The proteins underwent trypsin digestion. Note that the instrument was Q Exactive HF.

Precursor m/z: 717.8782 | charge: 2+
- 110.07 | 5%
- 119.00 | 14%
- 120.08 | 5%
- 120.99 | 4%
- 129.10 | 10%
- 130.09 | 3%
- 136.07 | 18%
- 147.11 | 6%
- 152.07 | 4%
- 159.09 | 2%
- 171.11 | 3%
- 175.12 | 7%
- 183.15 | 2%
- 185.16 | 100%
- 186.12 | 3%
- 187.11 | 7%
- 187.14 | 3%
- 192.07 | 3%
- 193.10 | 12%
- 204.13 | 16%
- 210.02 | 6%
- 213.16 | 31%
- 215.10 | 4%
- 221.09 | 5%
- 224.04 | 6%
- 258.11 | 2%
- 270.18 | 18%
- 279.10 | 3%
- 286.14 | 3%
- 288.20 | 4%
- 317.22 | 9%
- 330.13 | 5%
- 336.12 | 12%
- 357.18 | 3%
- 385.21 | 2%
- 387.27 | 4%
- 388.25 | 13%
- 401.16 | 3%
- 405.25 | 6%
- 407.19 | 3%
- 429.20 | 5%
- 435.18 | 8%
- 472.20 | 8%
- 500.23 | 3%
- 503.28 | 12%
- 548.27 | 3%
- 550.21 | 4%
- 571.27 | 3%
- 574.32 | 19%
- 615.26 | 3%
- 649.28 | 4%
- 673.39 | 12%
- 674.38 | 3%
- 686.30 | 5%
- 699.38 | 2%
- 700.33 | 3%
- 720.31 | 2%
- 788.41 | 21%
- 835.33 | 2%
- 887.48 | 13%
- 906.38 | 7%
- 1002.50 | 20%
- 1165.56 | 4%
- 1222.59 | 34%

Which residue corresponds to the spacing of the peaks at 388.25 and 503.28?
Measured gap 115.03 versus residue mass 115.03: a match to aspartate (D).

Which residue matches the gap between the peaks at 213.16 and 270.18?
The gap amounts to 57.02; the matching residue is glycine (G) at residue mass 57.02.

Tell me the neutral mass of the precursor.
1433.742 Da = 2 × (m/z − 1.00728).

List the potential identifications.
LVGYDVDVADAIGK, probability 0.99

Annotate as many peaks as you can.
m/z 147.11: y(1)+
m/z 204.13: y(2)+
m/z 317.22: y(3)+
m/z 388.25: y(4)+
m/z 503.28: y(5)+
m/z 574.32: y(6)+
m/z 673.39: y(7)+
m/z 788.41: y(8)+
m/z 887.48: y(9)+
m/z 1002.50: y(10)+
m/z 1165.56: y(11)+
m/z 1222.59: y(12)+
m/z 213.16: b(2)+
m/z 270.18: b(3)+
m/z 548.27: b(5)+
m/z 129.10: y(1)-H2O+
m/z 130.09: y(1)-NH3+
m/z 186.12: y(2)-H2O+
m/z 187.11: y(2)-NH3+
m/z 185.16: a(2)+
m/z 171.11: int. VA
m/z 193.10: int. GY-CO
m/z 215.10: int. DV
m/z 221.09: int. GY
m/z 258.11: int. ADA
m/z 279.10: int. YD
m/z 286.14: int. DVA
m/z 330.13: int. DVD
m/z 336.12: int. GYD
m/z 357.18: int. VADA
m/z 385.21: int. VDVA
m/z 401.16: int. DVAD
m/z 429.20: int. DVDV
m/z 435.18: int. VGYD
m/z 136.07: imm. Y